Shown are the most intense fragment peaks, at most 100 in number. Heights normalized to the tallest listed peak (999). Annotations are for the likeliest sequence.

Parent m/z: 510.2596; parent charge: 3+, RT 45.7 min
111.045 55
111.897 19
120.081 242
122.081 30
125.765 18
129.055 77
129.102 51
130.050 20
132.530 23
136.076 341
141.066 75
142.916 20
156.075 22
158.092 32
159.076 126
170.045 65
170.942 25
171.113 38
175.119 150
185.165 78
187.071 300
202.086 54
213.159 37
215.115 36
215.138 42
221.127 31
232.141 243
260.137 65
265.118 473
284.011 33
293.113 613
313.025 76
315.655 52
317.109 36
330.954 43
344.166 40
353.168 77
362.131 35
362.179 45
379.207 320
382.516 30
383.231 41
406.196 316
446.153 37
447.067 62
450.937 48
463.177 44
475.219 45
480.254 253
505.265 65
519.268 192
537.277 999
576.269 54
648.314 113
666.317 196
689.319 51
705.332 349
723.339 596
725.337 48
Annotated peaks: 537.277 = y5, 293.113 = b2, 723.339 = y7, 265.118 = a2, 705.332 = y7-H2O, 136.076 = immonium Y, 379.207 = y3, 406.196 = b3, 187.071 = GE internal, 480.254 = y4, 232.141 = y2, 120.081 = immonium F, 666.317 = y6, 519.268 = y5-H2O, 175.119 = y1, 159.076 = GT internal, 648.314 = y6-H2O, 185.165 = IV-CO internal, 353.168 = y7-H2O^2, 141.066 = GT-H2O internal, 260.137 = y5-H2O^2, 505.265 = b4, 362.179 = y7^2, 215.138 = TL internal, 171.113 = LG internal, 213.159 = IV internal, 215.115 = y2-NH3, 158.092 = y1-NH3
Match: YEIVSTLGEGTFGR (0.99)
Modified residues: none
Calculated monoisotopic mass: 1527.7569 Da
Precursor error: +0.0 ppm
Matched intensity: 83%
Bond coverage: 10 of 13
Taxon: Homo sapiens

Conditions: The sample derives from Homo sapiens. Proteolysis was carried out with trypsin. Acquired with HCD fragmentation.